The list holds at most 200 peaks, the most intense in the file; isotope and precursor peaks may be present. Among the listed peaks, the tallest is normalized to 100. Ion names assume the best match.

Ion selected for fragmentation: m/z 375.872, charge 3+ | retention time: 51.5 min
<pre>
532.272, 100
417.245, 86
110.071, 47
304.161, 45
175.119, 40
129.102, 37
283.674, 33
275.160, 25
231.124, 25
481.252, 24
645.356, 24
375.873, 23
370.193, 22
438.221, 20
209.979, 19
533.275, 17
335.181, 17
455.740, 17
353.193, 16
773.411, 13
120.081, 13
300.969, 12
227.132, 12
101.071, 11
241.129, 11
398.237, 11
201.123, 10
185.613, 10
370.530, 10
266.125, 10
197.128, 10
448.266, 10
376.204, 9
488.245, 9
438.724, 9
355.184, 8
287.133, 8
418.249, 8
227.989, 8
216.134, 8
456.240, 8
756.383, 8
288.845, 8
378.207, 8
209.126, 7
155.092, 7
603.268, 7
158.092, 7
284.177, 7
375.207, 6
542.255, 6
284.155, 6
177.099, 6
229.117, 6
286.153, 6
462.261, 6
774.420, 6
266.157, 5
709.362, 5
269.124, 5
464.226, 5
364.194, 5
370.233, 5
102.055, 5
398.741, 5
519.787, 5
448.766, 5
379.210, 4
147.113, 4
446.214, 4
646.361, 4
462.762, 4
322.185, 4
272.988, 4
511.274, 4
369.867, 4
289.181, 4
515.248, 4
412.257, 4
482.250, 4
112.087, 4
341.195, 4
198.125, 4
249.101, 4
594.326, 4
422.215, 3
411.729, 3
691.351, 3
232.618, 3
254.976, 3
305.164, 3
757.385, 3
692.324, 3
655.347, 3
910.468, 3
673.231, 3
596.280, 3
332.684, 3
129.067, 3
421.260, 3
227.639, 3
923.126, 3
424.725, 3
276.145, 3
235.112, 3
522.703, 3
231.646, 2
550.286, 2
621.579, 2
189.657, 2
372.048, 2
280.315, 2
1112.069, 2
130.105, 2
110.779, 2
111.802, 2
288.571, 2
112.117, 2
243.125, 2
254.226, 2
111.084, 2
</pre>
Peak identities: y1 +R 175.119; y2 +E 304.161; y3 +L 417.245; y3^2 209.126; y4 +D 532.272; y5 +L 645.356; y6 +Q 773.411; y7 +H 910.468; y7^2 455.740; y8^2 +K 519.787; b2 +SK 216.134; b3 +H 353.193; b3^2 177.099; b4 +Q 481.252; b4^2 241.129; b6 +LD 709.362; b6^2 355.184; b7^2 +L 411.729; y1-17 158.092; y2-18 286.153; y2-17 287.133; y4-17 515.248; y6-17 756.383; y6-18^2 378.207; y8-17^2 511.274; b2-18 198.125; b3-18 335.181; b4-17 464.226; b4-17^2 232.618; b6-18 691.351; precursor-18^3 369.867; precursor-17^3 370.193; precursor^3 375.873; int. LD-28 201.123; int. LD 229.117; int. HQ 266.125; int. HQL 379.210; Q immonium 101.071; E immonium 102.055; H immonium 110.071; R-17 immonium 112.087; y2+i 305.164; precursor-17^3+i 370.530; precursor^3+i 376.204; y3+i 418.249; y7^2+i 456.240; y4+i 533.275; y5+i 646.361; y6-17+i 757.385; y6+i 774.420
Match: SKHQLDLER (99%)
PTMs: none | Molecular formula: C47H80N16O16 | Theoretical neutral mass: 1124.5938 Da | Matched intensity: 61% | Bond coverage: 8 of 8 | Source protein: Calpain-7 (CAPN7, Q9Y6W3) | Protein positions: 81-89 | Precursor neutral mass: 1124.594 Da

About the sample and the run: Biological source: Homo sapiens. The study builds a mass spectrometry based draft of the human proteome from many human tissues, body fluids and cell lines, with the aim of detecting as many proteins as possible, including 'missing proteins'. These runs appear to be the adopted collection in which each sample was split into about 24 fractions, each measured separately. The enzyme used for digestion was trypsin. Fragmented by HCD.